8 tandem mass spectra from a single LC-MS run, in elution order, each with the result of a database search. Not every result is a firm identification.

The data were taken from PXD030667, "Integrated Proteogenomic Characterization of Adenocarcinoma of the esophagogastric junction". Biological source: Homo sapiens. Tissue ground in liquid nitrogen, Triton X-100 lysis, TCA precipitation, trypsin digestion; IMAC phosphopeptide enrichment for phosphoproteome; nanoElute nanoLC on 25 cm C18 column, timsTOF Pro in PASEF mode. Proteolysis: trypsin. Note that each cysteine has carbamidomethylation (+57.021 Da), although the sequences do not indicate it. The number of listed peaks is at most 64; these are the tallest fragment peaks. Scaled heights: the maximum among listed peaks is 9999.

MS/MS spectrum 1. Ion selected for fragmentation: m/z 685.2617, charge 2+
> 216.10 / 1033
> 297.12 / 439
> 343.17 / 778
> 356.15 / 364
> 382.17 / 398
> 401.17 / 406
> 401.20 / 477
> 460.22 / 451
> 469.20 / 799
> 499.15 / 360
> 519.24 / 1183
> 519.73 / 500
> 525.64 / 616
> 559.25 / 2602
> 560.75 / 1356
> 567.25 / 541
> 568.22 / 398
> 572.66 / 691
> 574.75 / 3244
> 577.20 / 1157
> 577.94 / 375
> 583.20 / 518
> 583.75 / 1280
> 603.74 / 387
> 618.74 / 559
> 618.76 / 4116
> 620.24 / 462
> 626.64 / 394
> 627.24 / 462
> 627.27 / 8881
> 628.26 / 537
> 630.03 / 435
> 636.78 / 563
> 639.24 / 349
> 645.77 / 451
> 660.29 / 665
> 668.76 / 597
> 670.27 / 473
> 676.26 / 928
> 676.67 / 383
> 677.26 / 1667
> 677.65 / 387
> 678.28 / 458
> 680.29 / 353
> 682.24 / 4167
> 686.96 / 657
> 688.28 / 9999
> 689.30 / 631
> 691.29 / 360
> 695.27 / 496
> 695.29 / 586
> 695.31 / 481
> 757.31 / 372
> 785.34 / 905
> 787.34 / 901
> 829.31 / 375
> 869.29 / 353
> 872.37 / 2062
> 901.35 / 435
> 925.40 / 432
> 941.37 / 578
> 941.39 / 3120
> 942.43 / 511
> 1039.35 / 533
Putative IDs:
1. RGESEEPSS[Phospho]PQS (secure, 99%)
Precursor neutral mass: 1368.509 Da; Cleavage: one end was not made by the enzyme
Annotation:
343.17 → b3+
519.73 → b10-H3PO4++
559.25 → b5+
577.20 → PSS[Phospho]PQ internal
583.75 → b11-H3PO4++
660.29 → a6+
670.27 → b6-H2O+
676.26 → precursor-H2O++
682.24 → y6+
688.28 → b6+
785.34 → b7+
872.37 → b8+
941.39 → b9-H3PO4+
1039.35 → b9+

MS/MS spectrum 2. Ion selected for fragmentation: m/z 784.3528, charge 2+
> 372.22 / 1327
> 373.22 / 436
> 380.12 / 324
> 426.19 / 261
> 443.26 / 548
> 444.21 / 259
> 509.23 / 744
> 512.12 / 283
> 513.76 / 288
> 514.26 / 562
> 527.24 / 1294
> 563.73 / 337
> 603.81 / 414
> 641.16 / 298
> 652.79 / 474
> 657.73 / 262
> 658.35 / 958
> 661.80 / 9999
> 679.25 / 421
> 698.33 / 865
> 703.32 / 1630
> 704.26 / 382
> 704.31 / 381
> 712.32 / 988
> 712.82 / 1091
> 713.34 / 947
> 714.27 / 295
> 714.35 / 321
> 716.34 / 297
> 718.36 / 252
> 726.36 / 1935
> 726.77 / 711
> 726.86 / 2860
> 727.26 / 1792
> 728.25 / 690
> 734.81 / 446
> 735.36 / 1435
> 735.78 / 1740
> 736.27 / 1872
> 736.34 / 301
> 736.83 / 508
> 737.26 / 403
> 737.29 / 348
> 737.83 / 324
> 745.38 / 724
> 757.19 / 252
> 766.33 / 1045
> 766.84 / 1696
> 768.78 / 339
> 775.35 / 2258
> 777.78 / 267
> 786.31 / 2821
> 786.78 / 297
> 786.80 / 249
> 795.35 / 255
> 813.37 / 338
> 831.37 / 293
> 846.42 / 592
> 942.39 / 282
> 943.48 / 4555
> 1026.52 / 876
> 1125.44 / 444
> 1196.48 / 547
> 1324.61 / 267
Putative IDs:
1. GSTPTT[Phospho]PTSSQAPQK (secure, 98%)
Precursor neutral mass: 1566.691 Da; Cleavage: one end was not made by the enzyme
Annotation:
372.22 → y3+
426.19 → b5-H2O+
443.26 → y4+
444.21 → b5+
513.76 → y10-H3PO4++
527.24 → b6-H3PO4+
652.79 → y12-H2O++
658.35 → y6+
661.80 → y12++
703.32 → y13-H2O++
704.26 → b7-H2O+
712.32 → y13++
712.82 → y13++ isotope
735.36 → precursor-H3PO4++
745.38 → y7+
775.35 → precursor-H2O++
846.42 → y8+
943.48 → y9+
1026.52 → y10-H3PO4+
1125.44 → b11+
1196.48 → b12+

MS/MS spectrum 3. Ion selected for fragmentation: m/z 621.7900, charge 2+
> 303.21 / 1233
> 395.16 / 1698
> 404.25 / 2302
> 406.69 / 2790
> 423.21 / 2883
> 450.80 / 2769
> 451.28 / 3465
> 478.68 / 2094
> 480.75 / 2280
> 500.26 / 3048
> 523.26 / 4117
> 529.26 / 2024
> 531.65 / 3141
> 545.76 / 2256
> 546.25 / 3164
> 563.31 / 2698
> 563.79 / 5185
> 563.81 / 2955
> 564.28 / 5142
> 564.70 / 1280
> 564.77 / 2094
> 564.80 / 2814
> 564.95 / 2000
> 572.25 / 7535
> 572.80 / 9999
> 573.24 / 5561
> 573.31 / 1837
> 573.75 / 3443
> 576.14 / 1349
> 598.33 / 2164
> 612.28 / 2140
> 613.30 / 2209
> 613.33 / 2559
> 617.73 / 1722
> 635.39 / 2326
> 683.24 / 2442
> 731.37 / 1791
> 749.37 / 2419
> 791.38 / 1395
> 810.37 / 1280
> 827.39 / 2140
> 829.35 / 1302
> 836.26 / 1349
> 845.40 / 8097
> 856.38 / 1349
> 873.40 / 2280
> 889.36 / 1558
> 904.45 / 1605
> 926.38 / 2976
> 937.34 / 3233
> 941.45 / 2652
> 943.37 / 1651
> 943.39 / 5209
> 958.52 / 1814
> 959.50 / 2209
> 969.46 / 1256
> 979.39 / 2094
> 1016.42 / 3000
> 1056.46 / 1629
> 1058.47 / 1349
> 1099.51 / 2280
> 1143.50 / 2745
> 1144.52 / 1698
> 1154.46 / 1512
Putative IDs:
1. VSLNDT[Phospho]ETRK (uncertain, 60%)
2. VSLNDTET[Phospho]RK (uncertain, 40%)
The peaks do not settle the modification site.
Precursor neutral mass: 1241.565 Da
Annotation (first sequence):
303.21 → y2+
404.25 → y3+
423.21 → y7-H3PO4++
523.26 → y9-H3PO4++
529.26 → b5+
572.25 → y9++
572.80 → precursor-H3PO4++
731.37 → y6-H3PO4+
829.35 → y6+
845.40 → y7-H3PO4+
926.38 → y7-NH3+
943.39 → y7+
1056.46 → y8+
1143.50 → y9+

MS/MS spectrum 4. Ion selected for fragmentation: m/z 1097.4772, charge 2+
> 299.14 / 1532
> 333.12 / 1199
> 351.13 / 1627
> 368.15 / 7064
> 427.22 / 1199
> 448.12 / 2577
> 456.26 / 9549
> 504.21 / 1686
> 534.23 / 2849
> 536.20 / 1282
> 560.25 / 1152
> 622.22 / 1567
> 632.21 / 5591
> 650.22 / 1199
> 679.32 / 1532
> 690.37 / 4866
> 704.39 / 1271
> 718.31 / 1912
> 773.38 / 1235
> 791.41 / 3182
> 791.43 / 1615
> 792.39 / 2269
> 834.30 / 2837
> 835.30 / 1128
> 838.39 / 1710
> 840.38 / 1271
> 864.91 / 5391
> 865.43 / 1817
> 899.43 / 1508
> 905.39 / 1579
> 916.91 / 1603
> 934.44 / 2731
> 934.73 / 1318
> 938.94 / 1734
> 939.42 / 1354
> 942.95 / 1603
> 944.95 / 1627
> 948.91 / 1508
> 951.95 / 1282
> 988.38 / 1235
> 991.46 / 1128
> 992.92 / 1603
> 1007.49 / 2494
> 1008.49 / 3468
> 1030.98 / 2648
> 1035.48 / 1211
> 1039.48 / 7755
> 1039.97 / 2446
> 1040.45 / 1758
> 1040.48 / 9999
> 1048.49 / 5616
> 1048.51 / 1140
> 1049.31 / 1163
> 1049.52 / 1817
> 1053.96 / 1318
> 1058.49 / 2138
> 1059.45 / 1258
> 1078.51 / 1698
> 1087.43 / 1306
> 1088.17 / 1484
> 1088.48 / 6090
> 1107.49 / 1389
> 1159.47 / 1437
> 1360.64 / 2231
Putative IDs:
1. PNSS[Phospho]PSPSPGQASETPHPRPS (probable, 95%)
Precursor neutral mass: 2192.940 Da
Annotation:
299.14 → b3+
368.15 → b4-H3PO4+
448.12 → b4-H2O+
456.26 → y4+
622.22 → a6+
632.21 → b6-H2O+
650.22 → b6+
690.37 → y6+
791.41 → y7+
834.30 → b8+
864.91 → y17++
899.43 → y18-H3PO4++
939.42 → y18-H2O++
942.95 → y19-H3PO4++
988.38 → b10+
1007.49 → y9+
1040.45 → y20-NH3++
1048.49 → precursor-H3PO4++
1078.51 → y10+
1088.48 → precursor-H2O++
1360.64 → y13+

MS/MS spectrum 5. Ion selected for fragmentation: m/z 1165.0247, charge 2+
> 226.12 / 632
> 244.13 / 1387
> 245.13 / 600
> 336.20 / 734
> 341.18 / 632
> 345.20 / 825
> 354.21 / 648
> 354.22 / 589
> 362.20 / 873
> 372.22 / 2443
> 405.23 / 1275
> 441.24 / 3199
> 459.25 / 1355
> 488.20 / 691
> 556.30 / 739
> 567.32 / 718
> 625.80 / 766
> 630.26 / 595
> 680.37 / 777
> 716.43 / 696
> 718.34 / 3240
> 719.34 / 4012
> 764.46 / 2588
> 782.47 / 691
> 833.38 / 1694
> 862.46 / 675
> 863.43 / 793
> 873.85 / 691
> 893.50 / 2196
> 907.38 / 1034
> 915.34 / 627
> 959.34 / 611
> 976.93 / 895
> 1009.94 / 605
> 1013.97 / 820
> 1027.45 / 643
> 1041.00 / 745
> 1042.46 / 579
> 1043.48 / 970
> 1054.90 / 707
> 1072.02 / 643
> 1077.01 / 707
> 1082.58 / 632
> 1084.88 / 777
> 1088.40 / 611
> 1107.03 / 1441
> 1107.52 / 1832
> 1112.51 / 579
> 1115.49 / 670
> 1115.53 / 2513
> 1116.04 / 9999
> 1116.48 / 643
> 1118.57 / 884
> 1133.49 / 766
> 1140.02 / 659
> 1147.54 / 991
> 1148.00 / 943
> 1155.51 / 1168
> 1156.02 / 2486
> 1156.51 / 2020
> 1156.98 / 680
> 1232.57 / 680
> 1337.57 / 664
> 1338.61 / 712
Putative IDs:
1. DKKS[Phospho]PLIESTANMDNNQSQK isolated at M+1 (favoured, 70%)
2. DKKSPLIES[Phospho]TANMDNNQSQK isolated at M+1 (outside chance, 20%)
The peaks do not settle the modification site.
Precursor neutral mass: 2328.035 Da (M+1 peak)
Annotation (first sequence):
226.12 → b2-H2O+
244.13 → b2+
354.22 → b3-H2O+
362.20 → y3+
372.22 → b3+
441.24 → b4-H3PO4+
625.80 → b11++
718.34 → y6+
719.34 → y6+ isotope
764.46 → b7-H3PO4+
833.38 → y7+
893.50 → b8-H3PO4+
1027.45 → b18++
1115.53 → precursor-H3PO4++
1116.04 → precursor-H3PO4++ isotope
1155.51 → precursor-H2O++
1156.02 → precursor-NH3++
1232.57 → b11-H2O+
1337.57 → y12+

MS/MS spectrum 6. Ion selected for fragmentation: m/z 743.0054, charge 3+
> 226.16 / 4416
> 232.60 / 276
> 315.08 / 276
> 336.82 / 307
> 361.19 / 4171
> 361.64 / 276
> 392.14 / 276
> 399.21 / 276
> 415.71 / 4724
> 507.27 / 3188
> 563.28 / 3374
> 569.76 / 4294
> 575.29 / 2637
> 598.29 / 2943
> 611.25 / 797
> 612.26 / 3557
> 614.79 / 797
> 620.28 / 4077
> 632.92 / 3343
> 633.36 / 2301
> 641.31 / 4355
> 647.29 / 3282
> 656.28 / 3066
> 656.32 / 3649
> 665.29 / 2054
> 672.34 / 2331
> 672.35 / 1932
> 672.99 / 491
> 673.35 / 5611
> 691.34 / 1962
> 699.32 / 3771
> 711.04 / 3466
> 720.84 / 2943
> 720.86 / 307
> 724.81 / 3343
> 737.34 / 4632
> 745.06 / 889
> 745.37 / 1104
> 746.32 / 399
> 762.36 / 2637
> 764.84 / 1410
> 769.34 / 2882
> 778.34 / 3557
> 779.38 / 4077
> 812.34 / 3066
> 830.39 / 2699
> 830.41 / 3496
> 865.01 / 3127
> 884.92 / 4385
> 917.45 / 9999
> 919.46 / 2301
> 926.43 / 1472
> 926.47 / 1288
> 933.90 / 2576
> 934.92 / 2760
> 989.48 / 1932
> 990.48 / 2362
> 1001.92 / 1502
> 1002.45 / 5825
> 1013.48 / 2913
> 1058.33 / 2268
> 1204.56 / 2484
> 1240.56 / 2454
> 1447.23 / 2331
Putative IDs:
1. PKPNPPS[Phospho]PENTASSAPVDWR (favoured, 80%)
2. other (outside chance, 20%)
Precursor neutral mass: 2225.994 Da
Annotation:
226.16 → b2+
361.19 → y2+
415.71 → y7++
575.29 → y4+
620.28 → b11++
647.29 → b12-NH3++
672.35 → y5+
699.32 → b13++
737.34 → precursor-NH3+++
769.34 → b15-H2O++
778.34 → b15++
830.41 → y7+
884.92 → b18-H3PO4++
917.45 → y8+
926.47 → b9-H3PO4+
933.90 → b18++

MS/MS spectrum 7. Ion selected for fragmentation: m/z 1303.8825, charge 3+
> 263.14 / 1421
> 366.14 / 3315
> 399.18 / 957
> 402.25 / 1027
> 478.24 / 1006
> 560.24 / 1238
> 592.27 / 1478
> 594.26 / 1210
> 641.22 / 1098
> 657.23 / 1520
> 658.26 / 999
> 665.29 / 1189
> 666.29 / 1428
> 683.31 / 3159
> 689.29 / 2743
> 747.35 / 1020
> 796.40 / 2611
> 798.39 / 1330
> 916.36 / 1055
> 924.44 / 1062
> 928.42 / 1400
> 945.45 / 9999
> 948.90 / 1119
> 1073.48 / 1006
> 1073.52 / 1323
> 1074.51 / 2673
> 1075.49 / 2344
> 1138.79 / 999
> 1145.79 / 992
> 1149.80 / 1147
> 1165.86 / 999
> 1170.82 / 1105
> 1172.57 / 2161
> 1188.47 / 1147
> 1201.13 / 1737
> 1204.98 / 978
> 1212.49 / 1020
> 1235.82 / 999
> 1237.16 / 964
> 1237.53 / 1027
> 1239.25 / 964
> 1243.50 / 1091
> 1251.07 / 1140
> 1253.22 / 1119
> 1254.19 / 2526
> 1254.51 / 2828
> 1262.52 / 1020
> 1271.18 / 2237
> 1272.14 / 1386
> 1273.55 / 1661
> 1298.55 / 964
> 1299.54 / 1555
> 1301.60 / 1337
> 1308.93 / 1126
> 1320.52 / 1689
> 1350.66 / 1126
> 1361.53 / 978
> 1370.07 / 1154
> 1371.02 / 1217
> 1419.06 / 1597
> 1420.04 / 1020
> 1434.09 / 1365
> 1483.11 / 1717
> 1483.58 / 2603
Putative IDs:
1. YGTELNQGDMKPPSYDS[Phospho]DEGNETEVQPQQNSQLM (outside chance, 25%)
2. YGTELNQGDMKPPS[Phospho]YDSDEGNETEVQPQQNSQLM (outside chance, 20%)
3. YGTELNQGDMKPPSYDSDEGNET[Phospho]EVQPQQNSQLM (outside chance, 10%)
4. other (uncertain, 45%)
The peaks do not settle the modification site.
Precursor neutral mass: 3908.626 Da
Annotation (first sequence):
478.24 → y4+
592.27 → y5+
683.31 → PQQNSQ internal
928.42 → y8-NH3+
945.45 → y8+
1073.52 → y9+
1172.57 → y10+
1237.53 → b11+
1301.60 → y11+
1320.52 → b24-H3PO4++
1370.07 → b25-H3PO4++
1419.06 → b25++
1434.09 → b26-H3PO4++
1483.11 → b26++

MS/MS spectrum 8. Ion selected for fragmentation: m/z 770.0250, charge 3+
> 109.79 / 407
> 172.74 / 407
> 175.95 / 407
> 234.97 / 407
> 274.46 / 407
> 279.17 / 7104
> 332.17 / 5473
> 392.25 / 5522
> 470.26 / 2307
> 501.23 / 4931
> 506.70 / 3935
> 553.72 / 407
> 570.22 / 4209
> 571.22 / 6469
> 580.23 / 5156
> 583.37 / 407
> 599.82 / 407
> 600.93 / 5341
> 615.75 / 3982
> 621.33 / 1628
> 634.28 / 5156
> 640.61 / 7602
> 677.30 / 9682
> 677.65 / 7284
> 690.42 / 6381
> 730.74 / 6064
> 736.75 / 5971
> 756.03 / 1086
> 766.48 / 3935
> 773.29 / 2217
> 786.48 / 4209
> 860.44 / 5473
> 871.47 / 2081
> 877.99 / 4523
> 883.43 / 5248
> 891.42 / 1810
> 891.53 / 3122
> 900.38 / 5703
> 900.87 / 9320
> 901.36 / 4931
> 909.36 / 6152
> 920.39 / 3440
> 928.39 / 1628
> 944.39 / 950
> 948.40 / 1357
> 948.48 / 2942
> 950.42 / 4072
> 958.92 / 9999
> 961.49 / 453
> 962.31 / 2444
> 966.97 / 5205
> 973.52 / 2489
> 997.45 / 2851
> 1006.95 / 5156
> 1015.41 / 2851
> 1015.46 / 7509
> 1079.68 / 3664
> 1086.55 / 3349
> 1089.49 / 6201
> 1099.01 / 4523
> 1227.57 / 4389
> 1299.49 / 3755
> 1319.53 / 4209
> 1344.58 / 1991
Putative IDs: unknown
Precursor neutral mass: 2307.053 Da